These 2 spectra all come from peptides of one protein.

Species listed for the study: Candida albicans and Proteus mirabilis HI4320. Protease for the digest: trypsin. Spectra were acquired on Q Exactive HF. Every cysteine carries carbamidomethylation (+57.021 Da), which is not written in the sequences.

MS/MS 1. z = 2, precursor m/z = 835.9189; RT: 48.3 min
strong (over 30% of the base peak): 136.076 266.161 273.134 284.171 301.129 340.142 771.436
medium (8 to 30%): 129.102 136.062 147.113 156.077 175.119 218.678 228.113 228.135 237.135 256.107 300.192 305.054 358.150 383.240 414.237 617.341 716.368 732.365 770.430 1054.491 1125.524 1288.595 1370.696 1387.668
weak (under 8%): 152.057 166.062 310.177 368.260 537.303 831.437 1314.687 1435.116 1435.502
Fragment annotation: y1 +K (147.113), y2 +H (284.171), y3 +V (383.240), y5 +AY (617.341), y6 +D (732.365), y7 +V (831.437), y13 (1370.696), b2 +HY (301.129), b3 +G (358.150), b10 (1054.491), b11 +A (1125.524), b12 +Y (1288.595), b13 +V (1387.668), y1-H2O (129.102), y2-H2O (266.161), b3-H2O (340.142), a2 (273.134), int QV (228.135), int VH (237.135), int SQVV (414.237), immonium Y (136.076)
Best candidate: HYGPASQVVDAYVHK (0.99)

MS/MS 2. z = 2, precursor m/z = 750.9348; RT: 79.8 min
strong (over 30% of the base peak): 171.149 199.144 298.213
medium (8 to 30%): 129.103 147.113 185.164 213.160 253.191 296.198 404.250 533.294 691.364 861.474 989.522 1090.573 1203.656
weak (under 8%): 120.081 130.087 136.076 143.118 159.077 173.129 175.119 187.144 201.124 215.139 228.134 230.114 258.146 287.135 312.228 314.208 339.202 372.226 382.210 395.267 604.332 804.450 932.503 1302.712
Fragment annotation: y1 +K (147.113), y4 +SGI (404.250), y5 +E (533.294), y6 +A (604.332), y7 +S (691.364), y8 +I (804.450), y9 +G (861.474), y10 +A (932.503), y11 +G (989.522), y12 +T (1090.573), y13 +L (1203.656), y14 +V (1302.712), b2 +VV (199.144), b3 +V (298.213), y1-H2O (129.103), y1-NH3 (130.087), a2 (171.149), int TG (159.077), int IS-CO (173.129), int VL-CO (185.164), int LT-CO (187.144), int IS (201.124), int VL (213.160), int LT (215.139), int TGA (230.114), int GIS (258.146), int TGAG (287.135), int VLT-H2O (296.198), int VVL (312.228), int VLT (314.208)
Best candidate: VVVLTGAGISAESGIK (0.99)

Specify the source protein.
NAD-dependent protein deacylase (npdA, B4EVF5, Proteus mirabilis).

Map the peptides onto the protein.
VVVLTGAGISAESGIK (45-60), HYGPASQVVDAYVHK (257-271).

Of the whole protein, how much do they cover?
11% of the sequence (31 out of 285 residues).